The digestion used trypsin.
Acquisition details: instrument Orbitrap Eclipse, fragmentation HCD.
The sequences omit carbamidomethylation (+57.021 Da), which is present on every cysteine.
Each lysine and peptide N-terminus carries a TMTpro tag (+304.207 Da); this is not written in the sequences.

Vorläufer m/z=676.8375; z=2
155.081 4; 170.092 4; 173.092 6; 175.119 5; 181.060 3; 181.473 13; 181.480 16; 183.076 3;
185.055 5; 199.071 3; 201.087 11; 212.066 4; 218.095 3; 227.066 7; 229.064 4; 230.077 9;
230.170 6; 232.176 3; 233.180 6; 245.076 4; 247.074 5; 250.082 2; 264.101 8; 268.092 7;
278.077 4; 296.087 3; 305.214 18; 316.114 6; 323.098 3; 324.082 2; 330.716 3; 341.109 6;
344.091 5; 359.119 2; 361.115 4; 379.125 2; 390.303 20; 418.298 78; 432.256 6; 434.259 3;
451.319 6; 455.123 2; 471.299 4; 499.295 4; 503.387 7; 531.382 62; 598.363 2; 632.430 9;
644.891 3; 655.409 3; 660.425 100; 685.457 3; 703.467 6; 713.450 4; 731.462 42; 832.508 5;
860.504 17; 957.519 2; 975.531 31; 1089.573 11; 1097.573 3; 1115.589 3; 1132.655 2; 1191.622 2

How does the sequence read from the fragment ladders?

Given a precursor m/z of 676.8375 and a charge of 2+, the neutral mass equals 1351.660 Da.

b series, read from the N-terminus, beginning at a proton (1.007):
b1 418.298: +417.291 = L/I with the terminal +304.21
b2 531.382: +113.084 = L/I
b3 660.425: +129.043 = E
b4 731.462: +71.037 = A
b5 860.504: +129.042 = E
b6 975.531: +115.027 = D
b7 1089.573: +114.042 = N
How far from the last b ion to MH+ minus water? 245.08 = a gap (could be M + N, in either order)

Combined: LLEAEDN[245.08]. These steps give only the mass of each gap. L is written for L/I.

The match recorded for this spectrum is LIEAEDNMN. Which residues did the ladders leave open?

The gap of 245.08 is MN, calculated 245.083.
Whole peptide: calculated 1351.661 Da, measured 1351.660.

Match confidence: 99%
Annotated peaks: 173.09: int(EA-CO); 183.08: int(EA-H2O); 201.09: int(EA); 227.07: int(ED-H2O); 230.08: int(DN); 245.08: int(ED); 247.07: y(2)-NH3; 264.10: y(2); 305.21: cleaved tag; 316.11: int(AED); 341.11: int(EDN-H2O); 359.12: int(EDN); 361.12: y(3)-NH3; 390.30: a(1); 418.30: b(1); 503.39: a(2); 531.38: b(2); 632.43: a(3); 660.43: b(3); 703.47: a(4); 713.45: b(4)-H2O; 731.46: b(4); 832.51: a(5); 860.50: b(5); 957.52: b(6)-H2O; 975.53: b(6); 1089.57: b(7)